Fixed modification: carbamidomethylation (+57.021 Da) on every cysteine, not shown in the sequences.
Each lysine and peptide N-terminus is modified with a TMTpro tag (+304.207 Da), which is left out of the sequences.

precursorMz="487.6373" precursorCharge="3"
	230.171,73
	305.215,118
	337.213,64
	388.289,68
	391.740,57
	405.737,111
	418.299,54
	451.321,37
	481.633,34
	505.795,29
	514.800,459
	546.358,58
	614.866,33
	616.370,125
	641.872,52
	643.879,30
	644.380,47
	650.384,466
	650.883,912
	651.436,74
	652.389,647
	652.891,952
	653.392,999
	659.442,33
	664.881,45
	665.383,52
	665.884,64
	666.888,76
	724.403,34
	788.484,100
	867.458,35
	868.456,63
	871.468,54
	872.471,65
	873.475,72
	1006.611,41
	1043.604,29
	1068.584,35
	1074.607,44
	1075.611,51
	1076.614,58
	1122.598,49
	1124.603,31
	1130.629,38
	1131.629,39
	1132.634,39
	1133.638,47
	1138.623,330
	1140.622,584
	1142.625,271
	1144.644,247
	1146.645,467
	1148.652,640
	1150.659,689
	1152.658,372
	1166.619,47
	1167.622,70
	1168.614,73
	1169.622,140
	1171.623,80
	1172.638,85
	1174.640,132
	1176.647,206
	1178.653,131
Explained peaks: y_1 (451.321), y_3 (651.436), y_6 (1043.604), b_1 (418.299), b_2 (546.358), b_3 (659.442), precursor-H2O 3+ (481.633), intact tag (305.215)
Peptide call: LQLELSK with a sodium ion in place of a proton (+21.982 Da); the site is not settled (prob. 0.30)

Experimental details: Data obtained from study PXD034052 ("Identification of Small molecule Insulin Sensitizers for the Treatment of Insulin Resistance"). Sample: Mus musculus. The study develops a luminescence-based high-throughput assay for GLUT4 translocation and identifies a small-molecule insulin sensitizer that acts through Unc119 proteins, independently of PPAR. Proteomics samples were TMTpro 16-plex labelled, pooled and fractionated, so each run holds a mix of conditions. Sample conditions: multiplex: pooled TMTpro-16plex channels of mixed experimental conditions. Digestion of the proteins employed trypsin. Instrument used: Orbitrap Eclipse. Fragmentation used: HCD.